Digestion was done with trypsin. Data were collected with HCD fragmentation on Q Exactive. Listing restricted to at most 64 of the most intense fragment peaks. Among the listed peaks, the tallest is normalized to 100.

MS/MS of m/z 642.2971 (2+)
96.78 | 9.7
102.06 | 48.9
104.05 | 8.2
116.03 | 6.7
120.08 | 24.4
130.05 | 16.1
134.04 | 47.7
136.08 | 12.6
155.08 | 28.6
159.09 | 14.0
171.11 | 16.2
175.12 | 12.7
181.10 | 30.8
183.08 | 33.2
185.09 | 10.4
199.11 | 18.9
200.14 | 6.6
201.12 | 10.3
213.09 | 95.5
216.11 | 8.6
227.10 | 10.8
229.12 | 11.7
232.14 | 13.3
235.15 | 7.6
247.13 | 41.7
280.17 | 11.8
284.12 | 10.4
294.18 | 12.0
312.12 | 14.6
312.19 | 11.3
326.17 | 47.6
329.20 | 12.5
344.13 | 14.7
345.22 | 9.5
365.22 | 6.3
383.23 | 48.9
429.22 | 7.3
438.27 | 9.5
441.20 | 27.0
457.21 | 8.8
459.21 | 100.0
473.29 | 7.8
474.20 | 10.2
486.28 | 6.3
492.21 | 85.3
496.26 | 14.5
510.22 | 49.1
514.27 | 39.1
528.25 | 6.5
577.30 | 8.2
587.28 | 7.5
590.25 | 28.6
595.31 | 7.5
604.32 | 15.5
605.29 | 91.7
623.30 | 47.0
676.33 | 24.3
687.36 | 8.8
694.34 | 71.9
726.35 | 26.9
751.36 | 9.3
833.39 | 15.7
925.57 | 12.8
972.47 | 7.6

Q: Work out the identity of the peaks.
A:
134.04 → y1
247.13 → y2
459.21 → y4
590.25 → y5
972.47 → y9
183.08 → b2
312.12 → b3
510.22 → b5
623.30 → b6
694.34 → b7
116.03 → y1-H2O
229.12 → y2-H2O
441.20 → y4-H2O
492.21 → b5-H2O
605.29 → b6-H2O
676.33 → b7-H2O
155.08 → a2
284.12 → a3
595.31 → a6
171.11 → internal PT-CO
181.10 → internal PT-H2O
185.09 → internal PD-CO
199.11 → internal PT
213.09 → internal PD
227.10 → internal EP
294.18 → internal PTL-H2O
312.19 → internal PTL
326.17 → internal PDL
344.13 → internal MPD
383.23 → internal PTLA
457.21 → internal MPDL
514.27 → internal PTLAM
102.06 → immonium E
104.05 → immonium M

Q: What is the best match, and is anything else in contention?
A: [Gln->pyro-Glu]-QAEPTLAMPDLD (0.99)

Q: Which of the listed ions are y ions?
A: y1, y2, y4, y5 and y9.

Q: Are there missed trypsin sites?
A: No missed cleavages.

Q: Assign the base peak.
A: The peak at m/z 459.21 is y4: the last 4 residues (PDLD), charge 1+.

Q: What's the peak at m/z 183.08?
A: mz=183.08; ion=b2; description=the first 2 residues (QA), charge 1+